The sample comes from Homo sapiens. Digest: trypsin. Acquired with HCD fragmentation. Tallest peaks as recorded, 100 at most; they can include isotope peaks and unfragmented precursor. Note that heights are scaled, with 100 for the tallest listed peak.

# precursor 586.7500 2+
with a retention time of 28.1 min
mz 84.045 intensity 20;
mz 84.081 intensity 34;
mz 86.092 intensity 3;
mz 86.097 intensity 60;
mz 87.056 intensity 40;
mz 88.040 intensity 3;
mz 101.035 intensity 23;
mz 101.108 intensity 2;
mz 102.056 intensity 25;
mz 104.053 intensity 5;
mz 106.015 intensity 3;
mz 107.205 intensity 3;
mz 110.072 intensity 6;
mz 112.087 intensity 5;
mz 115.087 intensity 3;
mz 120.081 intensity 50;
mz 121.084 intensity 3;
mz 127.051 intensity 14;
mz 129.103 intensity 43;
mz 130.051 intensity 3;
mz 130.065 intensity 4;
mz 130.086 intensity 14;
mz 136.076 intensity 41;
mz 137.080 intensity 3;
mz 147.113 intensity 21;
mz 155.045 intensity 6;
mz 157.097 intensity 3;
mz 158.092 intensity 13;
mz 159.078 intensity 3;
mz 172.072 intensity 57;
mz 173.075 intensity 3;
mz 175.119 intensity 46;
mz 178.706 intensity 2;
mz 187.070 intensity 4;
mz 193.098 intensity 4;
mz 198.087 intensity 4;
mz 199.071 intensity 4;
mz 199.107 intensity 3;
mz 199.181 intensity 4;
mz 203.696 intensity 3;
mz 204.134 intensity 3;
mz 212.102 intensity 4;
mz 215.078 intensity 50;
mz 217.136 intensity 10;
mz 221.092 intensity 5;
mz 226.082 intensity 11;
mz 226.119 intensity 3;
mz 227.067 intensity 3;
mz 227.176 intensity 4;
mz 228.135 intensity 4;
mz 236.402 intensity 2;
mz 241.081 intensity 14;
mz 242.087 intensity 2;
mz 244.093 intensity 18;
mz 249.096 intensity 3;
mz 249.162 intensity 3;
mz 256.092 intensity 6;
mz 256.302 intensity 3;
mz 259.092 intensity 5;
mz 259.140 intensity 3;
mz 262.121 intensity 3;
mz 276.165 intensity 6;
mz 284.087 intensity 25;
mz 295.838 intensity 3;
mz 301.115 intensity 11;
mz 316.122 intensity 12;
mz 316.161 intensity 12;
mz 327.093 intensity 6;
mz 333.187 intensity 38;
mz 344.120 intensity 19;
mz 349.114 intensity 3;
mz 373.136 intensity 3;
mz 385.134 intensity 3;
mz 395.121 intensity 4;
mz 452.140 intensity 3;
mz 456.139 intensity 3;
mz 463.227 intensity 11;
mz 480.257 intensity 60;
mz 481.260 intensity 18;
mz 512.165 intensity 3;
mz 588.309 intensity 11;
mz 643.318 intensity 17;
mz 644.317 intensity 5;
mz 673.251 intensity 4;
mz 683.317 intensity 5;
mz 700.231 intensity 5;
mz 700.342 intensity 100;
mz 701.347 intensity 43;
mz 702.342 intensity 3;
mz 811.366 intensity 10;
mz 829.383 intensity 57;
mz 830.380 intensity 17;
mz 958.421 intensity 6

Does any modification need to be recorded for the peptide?
Yes, namely carbamylation on the N-terminus.

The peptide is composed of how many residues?
It contains 10 residues.

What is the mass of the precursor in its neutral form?
The value is 1171.485 Da, the product of (m/z − 1.00728) and 2.

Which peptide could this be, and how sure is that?
* (carb)-GNEEGYFGTR 99%

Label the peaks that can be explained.
- 700.342: y_6
- 480.257: y_4
- 829.383: y_7
- 120.081: immonium F
- 215.078: b_2
- 175.119: y_1
- 701.347: y_6 13C
- 136.076: immonium Y
- 87.056: immonium N
- 333.187: y_3
- 102.056: immonium E
- 101.035: b_1
- 84.045: immonium E-H2O
- 344.120: b_3
- 244.093: int NE
- 481.260: y_4 13C
- 643.318: y_5
- 830.380: y_7 13C
- 241.081: int EE-H2O
- 158.092: y_1-NH3
- 316.161: y_3-NH3
- 316.122: a_3
- 463.227: y_4-NH3
- 226.082: int NE-H2O
- 811.366: y_7-H2O
- 327.093: b_3-NH3
- 958.421: y_8
- 276.165: y_2
- 683.317: y_6-NH3
- 259.092: int EE
- 221.092: int GY
- 644.317: y_5 13C
- 112.087: immonium R-NH3
- 193.098: int GY-CO
- 187.070: int EG
- 456.139: b_4-NH3
- 159.078: int GT
- 137.080: immonium Y 13C
- 121.084: immonium F 13C
- 373.136: int NEE
- 259.140: y_2-NH3
- 242.087: int EE-H2O 13C

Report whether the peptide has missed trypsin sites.
It has none.

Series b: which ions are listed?
b1, b2 and b3.

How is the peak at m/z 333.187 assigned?
m/z 333.187 = y_3; the last 3 residues (GTR), charge 1+.